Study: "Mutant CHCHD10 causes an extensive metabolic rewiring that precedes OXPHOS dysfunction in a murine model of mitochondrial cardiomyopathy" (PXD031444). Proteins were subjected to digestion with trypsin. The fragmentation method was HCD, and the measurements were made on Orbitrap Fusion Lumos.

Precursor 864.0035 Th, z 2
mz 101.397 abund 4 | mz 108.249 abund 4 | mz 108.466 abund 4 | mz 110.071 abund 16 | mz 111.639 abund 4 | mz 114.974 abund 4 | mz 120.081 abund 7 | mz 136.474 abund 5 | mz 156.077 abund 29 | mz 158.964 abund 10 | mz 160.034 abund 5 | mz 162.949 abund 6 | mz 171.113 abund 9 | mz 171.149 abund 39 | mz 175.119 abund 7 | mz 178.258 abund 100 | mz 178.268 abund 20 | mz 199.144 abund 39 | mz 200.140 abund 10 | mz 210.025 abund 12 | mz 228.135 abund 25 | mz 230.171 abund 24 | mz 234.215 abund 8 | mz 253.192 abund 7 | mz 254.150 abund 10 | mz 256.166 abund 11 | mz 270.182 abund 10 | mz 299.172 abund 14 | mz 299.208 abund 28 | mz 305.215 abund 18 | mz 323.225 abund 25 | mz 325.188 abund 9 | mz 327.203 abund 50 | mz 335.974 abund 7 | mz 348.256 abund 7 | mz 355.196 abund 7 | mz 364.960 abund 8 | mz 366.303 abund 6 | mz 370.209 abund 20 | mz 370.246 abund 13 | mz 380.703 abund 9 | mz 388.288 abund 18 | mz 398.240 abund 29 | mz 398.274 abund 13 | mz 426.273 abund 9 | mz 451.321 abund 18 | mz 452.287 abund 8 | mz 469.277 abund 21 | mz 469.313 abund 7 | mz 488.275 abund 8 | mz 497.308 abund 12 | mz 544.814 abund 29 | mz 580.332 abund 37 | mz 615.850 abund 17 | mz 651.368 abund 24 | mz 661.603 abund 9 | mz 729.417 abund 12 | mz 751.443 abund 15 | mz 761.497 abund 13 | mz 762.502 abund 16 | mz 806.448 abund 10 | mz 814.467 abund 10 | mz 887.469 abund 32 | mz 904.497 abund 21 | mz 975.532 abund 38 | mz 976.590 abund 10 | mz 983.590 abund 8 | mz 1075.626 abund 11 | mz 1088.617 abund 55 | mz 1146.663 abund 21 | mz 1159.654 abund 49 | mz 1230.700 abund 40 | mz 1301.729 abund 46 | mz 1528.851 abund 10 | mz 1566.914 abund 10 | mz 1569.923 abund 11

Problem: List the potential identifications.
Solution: VVAGVATALGHK[+304.2071]YH (fairly confident)

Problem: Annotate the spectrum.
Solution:
156.08: y1
751.44: y3
1230.70: y8
615.85: y8(2+)
1301.73: y9
651.37: y9(2+)
729.42: y11(2+)
1528.85: y12
814.47: y13(2+)
199.14: b2
270.18: b3
327.20: b4
426.27: b5
497.31: b6
171.15: a2
299.21: a4
398.27: a5
469.31: a6
228.14: internal VAG
299.17: internal AGVA
110.07: immonium H
305.22: whole tag

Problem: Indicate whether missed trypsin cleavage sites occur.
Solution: Total missed: 1 (after K12).

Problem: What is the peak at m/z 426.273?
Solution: The peak at m/z 426.273 is b5: the first 5 residues (VVAGV), charge 1+.